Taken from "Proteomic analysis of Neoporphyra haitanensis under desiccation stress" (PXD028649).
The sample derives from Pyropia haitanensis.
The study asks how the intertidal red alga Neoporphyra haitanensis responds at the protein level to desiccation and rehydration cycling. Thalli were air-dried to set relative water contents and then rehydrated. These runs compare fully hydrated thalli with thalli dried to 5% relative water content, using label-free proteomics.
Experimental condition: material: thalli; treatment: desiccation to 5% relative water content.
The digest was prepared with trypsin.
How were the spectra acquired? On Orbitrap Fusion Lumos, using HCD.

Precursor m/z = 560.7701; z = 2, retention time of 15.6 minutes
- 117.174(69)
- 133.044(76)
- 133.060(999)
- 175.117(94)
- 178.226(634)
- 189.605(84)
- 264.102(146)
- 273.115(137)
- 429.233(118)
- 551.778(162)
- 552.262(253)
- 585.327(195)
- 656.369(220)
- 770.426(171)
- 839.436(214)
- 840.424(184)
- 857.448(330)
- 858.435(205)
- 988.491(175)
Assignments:
mz,ion
133.060,y1
264.102,y2
585.327,b5
656.369,b6
857.448,b8
429.233,b8^2
988.491,b9
839.436,b8-H2O
840.424,b8-NH3
551.778,parent-H2O^2
552.262,parent-NH3^2
ID: KDVLEANSMN [very likely, 85%]
PTMs: none
Calculated mass: 1119.5230 Da
Mass error: +2.3 ppm
Bond coverage: 4 of 9
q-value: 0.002
Specificity: one end was not made by the enzyme
Order not fixed by the main ion series: K1-E5, N7-S8